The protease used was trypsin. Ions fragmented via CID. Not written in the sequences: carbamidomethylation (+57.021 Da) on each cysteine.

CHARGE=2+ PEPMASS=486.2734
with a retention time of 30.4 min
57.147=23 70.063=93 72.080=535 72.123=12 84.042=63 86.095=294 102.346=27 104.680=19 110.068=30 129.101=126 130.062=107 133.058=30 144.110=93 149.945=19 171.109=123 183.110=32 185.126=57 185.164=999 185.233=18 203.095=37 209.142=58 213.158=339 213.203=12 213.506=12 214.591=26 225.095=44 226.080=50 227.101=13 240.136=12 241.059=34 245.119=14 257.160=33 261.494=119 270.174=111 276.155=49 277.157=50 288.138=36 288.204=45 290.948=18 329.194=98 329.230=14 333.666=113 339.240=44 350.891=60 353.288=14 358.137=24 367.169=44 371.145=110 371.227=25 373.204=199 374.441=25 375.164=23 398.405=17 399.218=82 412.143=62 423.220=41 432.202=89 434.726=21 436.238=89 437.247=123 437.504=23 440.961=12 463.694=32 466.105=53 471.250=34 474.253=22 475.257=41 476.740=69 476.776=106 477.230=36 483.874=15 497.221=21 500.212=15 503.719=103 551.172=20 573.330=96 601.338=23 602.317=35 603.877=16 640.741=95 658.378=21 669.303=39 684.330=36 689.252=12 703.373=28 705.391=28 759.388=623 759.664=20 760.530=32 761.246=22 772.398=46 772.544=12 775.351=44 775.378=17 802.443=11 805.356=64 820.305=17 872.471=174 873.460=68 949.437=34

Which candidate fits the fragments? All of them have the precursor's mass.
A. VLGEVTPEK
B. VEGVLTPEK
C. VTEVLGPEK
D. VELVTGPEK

Pick A, VLGEVTPEK.

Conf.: confident
Annotation: 70.063 [immonium P], 72.080 [immonium V], 86.095 [immonium L/I], 129.101 [y1-18], 185.164 [a2], 213.158 [b2], 227.101 [PE internal], 276.155 [y2], 371.227 [a4], 373.204 [y3], 399.218 [b4], 474.253 [y4], 573.330 [y5], 759.388 [y7], 872.471 [y8]